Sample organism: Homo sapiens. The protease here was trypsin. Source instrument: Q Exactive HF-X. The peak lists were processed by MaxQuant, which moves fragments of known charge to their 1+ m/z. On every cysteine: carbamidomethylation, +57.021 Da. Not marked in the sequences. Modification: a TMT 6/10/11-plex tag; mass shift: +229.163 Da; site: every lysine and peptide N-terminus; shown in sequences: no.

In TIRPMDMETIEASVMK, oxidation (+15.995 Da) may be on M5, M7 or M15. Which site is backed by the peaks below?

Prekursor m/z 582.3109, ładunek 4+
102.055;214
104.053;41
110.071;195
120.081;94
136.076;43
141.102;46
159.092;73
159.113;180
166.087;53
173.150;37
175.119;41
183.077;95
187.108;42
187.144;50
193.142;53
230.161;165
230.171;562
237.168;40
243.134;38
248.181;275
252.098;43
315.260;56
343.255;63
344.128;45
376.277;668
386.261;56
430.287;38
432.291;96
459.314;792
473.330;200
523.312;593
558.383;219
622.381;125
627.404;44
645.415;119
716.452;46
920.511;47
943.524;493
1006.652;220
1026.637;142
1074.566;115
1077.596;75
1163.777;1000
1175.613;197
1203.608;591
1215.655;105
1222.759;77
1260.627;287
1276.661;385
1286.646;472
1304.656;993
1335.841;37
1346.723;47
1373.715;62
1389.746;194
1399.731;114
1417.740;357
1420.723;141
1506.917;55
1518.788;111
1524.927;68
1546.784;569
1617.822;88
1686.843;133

Answer: M15 (TIRPMDMETIEASVM(ox)K). Ion evidence (y2 at 523.312, b8 at 1203.608 and b9 at 1304.656) fits M15, not M7. Fits M15, not M5: y2 at 523.312, b8 at 1203.608 and b9 at 1304.656.

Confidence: confident, 99%
Assigned peaks:
immonium E: 102.055
immonium M: 104.053
int. SV-CO: 159.113
int. SV: 187.108
tag ion: 230.171
int. IE: 243.134
int. PMD: 344.128
y1: 376.277
y2-CH4SO: 459.314
y2: 523.312
y3-CH4SO: 558.383
y3: 622.381
y4-CH4SO: 645.415
y5-CH4SO: 716.452
b6: 943.524
b7: 1074.566
a8: 1175.613
b8: 1203.608
a9: 1276.661
b9-H2O: 1286.646
b9: 1304.656
a10: 1389.746
b10-H2O: 1399.731
b10: 1417.740
a11: 1518.788
b11: 1546.784
b12: 1617.822
b13-H2O: 1686.843